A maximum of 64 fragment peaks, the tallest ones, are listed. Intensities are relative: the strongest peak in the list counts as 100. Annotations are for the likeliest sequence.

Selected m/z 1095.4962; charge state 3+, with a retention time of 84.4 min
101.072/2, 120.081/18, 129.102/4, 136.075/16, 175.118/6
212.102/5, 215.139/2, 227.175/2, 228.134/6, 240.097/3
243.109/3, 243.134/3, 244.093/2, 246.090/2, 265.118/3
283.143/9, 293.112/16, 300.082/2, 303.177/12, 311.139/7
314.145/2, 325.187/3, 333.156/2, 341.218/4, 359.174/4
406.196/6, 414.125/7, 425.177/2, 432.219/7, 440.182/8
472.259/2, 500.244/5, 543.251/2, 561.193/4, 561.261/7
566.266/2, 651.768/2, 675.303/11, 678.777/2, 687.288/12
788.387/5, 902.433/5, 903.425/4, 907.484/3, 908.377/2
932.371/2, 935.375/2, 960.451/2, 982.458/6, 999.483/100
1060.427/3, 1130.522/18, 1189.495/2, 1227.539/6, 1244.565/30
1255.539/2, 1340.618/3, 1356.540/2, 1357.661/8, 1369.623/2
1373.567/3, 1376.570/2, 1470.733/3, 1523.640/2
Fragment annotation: 175.118 = y1 +R | 303.177 = y2 +Q | 432.219 = y3 +E | 561.261 = y4 +E | 675.303 = y5 +N | 788.387 = y6 +L | 902.433 = y7 +N | 999.483 = y8 +P | 500.244 = y8^2 | 1130.522 = y9 +M | 1244.565 = y10 +N | 1357.661 = y11 +L | 1470.733 = y12 +I | 543.251 = y4-H2O | 982.458 = y8-NH3 | 1227.539 = y10-NH3 | 1340.618 = y11-NH3 | 212.102 = internal PN | 215.139 = internal EI-CO | 227.175 = internal IL | 228.134 = internal LN | 243.134 = internal EI | 244.093 = internal QN(+0.98) | 246.090 = internal NM | 265.118 = internal YE-CO | 283.143 = internal FY-CO | 293.112 = internal YE | 311.139 = internal FY | 325.187 = internal PNL | 341.218 = internal ILN | 359.174 = internal LNM | 406.196 = internal YEI | 440.182 = internal FYE | 472.259 = internal ILNM | 101.072 = immonium Q | 120.081 = immonium F | 136.075 = immonium Y
Plausible peptides:
- ADNNFNKEQQN(+0.98)AFYEILNMPNLNEEQR: 0.15
- ADNNFN(+0.98)KEQQNAFYEILNMPNLNEEQR: 0.15
- ADNN(+0.98)FNKEQQNAFYEILNMPNLNEEQR: 0.15
- ADN(+0.98)NFNKEQQNAFYEILNMPNLNEEQR: 0.10
- none of these: 0.45

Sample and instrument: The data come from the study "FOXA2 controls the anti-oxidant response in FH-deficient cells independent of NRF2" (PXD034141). The sample comes from Mus musculus. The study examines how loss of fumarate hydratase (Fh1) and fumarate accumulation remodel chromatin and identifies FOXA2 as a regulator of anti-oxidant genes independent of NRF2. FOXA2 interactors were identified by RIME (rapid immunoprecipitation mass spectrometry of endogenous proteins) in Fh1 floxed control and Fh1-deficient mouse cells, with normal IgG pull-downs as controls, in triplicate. Digestion: trypsin. Measured on Q Exactive HF (HCD).